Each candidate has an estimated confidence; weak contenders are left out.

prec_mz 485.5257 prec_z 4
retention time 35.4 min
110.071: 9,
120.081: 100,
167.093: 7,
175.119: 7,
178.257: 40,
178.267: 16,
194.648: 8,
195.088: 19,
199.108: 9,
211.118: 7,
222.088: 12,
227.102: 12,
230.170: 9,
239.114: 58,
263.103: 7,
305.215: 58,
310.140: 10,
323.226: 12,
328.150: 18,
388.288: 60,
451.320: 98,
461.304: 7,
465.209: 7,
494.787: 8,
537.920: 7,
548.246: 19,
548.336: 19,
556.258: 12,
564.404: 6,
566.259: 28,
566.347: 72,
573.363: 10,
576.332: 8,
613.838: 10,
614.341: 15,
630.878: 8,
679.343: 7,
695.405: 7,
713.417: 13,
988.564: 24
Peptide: THPETLDK(+304.21)FDK(+304.21)
Conf.: high, 99%
Modifications: a TMTpro tag on K8 and a TMTpro tag on K11
Formula: C75[13C]14H141N17[15N]4O26
Error: +1.5 ppm
Intensity explained: 74%
Bond coverage: 8 of 10
Protein match: Myoglobin (Mb, P04247)
Organism: Mus musculus
Observed mass: 1938.074 Da
Order not shown by the fragments: T1-H2, P3-E4
Fragment annotation: 451.320 (y1+), 566.347 (y2+), 713.417 (y3+), 573.363 (y4++), 630.878 (y5++), 239.114 (b2+), 465.209 (b4+), 566.259 (b5+), 679.343 (b6+), 613.838 (b8++), 548.336 (y2-H2O+), 695.405 (y3-H2O+), 548.246 (b5-H2O+), 211.118 (a2+), 199.108 (internal PE-CO), 227.102 (internal PE), 263.103 (internal FD), 310.140 (internal PET-H2O), 328.150 (internal PET), 556.258 (internal PETLD), 988.564 (internal PETLDK(+304.21)), 110.071 (imm H), 120.081 (imm F), 305.215 (tag ion), 614.341 (b8++ isotope)

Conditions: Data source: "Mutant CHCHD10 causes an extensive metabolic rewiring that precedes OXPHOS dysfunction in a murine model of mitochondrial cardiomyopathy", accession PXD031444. The origin of the sample is Mus musculus. Recorded for this sample: material: heart. Proteins were subjected to digestion with trypsin. Spectra from Orbitrap Fusion Lumos, fragmentation method HCD.